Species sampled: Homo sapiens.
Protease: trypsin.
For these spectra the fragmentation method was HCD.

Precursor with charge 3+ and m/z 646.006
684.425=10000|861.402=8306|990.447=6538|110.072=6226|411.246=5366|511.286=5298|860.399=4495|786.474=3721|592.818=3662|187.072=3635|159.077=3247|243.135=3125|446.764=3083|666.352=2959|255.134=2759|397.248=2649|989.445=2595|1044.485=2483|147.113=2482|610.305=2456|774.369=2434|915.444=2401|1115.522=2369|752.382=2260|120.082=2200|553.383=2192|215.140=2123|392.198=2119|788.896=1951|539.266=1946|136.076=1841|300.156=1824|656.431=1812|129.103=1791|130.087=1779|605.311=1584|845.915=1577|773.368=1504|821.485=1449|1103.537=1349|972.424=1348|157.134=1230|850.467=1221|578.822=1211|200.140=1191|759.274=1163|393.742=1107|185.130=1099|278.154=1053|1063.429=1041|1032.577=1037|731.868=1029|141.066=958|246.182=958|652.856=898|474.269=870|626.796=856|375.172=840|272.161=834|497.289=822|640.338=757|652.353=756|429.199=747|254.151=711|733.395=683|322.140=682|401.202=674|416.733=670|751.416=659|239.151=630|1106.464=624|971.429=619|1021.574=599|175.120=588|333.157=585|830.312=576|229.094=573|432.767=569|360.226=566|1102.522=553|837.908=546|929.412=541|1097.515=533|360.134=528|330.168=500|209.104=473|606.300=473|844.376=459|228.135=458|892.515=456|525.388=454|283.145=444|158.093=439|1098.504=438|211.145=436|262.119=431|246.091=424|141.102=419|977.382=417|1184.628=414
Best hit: VRLALMHAEYFMNNVK
Est. probability: 0.99
Could also be: none
Elemental formula: C87H138N24O22S2
Calculated mass: 1934.9859 Da
Bond coverage: 11 of 15
Species: Homo sapiens
Explained peaks:
| m/z | ion |
|---|---|
| 110.072 | immonium H |
| 120.082 | immonium F |
| 129.103 | y1-H2O+ |
| 130.087 | y1-NH3+ |
| 136.076 | immonium Y |
| 147.113 | y1+ |
| 157.134 | int(LA-CO) |
| 185.130 | int(LA) |
| 209.104 | int(HA) |
| 229.094 | int(NN) |
| 239.151 | b2-NH3+ |
| 246.091 | int(MN) |
| 246.182 | y2+ |
| 360.134 | int(MNN) |
| 360.226 | y3+ |
| 411.246 | b7++ |
| 446.764 | b8++ |
| 474.269 | y4+ |
| 511.286 | b9++ |
| 525.388 | a5+ |
| 553.383 | b5+ |
| 592.818 | b10++ |
| 605.311 | y5+ |
| 626.796 | y10++ |
| 656.431 | a6+ |
| 666.352 | b11++ |
| 684.425 | b6+ |
| 731.868 | b12++ |
| 752.382 | y6+ |
| 788.896 | b13++ |
| 821.485 | b7+ |
| 845.915 | b14++ |
| 892.515 | b8+ |
| 915.444 | y7+ |
| 1021.574 | b9+ |
| 1044.485 | y8+ |
| 1097.515 | y9-H2O+ |
| 1098.504 | y9-NH3+ |
| 1115.522 | y9+ |
| 1184.628 | b10+ |